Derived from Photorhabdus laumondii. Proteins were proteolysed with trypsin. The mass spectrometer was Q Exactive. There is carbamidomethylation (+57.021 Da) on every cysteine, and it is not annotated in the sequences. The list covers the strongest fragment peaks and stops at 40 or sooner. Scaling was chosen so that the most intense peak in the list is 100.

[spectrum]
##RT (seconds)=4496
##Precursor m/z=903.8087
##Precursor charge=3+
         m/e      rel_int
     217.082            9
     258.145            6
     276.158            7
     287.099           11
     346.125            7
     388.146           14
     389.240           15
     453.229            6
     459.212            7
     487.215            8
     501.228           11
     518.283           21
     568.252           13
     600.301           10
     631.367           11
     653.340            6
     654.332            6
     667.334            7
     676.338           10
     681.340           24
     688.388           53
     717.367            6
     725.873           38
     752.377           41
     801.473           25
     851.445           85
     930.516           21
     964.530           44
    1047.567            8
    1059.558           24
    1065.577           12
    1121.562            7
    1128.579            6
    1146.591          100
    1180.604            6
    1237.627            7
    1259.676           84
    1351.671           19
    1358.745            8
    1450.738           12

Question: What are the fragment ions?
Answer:
217.082  int. TN[+0.9840]
258.145  y2-H2O+
276.158  y2+
287.099  int. N[+0.9840]GN
346.125  int. SEE
388.146  int. TN[+0.9840]GN
389.240  y3+
453.229  b4+
459.212  int. ISEE
518.283  y4+
568.252  b5+
631.367  y5+
653.340  a6+
667.334  b13-H2O++
676.338  b13++
681.340  b6+
688.388  y6+
717.367  b14-NH3++
725.873  b14++
752.377  b7+
801.473  y7+
851.445  b8+
930.516  y8+
964.530  b9+
1047.567  b10-H2O+
1059.558  y9+
1065.577  b10+
1128.579  y10-H2O+
1146.591  y10+
1180.604  b11+
1237.627  b12+
1259.676  y11+
1351.671  b13+
1358.745  y12+
1450.738  b14+

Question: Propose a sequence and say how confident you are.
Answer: AMLHDIAVLTN[+0.9840]GNVISEEIGLELEK, 95%

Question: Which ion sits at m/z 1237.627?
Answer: m/z 1237.627 represents b12+, namely the first 12 residues (AMLHDIAVLTNG), charge 1+.

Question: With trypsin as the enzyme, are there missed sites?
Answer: No missed sites.

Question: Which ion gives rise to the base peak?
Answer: The m/z 1146.591 peak is y10+, meaning the last 10 residues (SEEIGLELEK), charge 1+.